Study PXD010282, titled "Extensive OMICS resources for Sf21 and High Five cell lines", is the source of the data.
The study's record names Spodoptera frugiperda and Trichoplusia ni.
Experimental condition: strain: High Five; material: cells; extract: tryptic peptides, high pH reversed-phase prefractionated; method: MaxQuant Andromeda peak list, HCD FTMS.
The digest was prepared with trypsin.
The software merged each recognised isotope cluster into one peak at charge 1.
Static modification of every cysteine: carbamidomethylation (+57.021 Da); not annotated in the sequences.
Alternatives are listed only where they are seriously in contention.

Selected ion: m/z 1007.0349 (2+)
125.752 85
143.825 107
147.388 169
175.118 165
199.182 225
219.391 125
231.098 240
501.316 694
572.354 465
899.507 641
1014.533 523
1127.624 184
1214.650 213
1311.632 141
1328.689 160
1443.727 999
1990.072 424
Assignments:
y13 1443.727
y4 501.316
y8 899.507
y9 1014.533
y5 572.354
int(TE) 231.098
a2 199.182
y11 1214.650
y10 1127.624
y1 175.118
y12 1328.689
Ranked matches:
  LLTELDNSIDNNVAPTKR: 99%
Calculated monoisotopic mass: 2012.0538 Da
Cleavages seen: 9 of 17
Source protein: Neural/ectodermal development factor IMP-L2-like (LOC113505698, A0A7E5WVW4)
Neutral mass: 2012.055 Da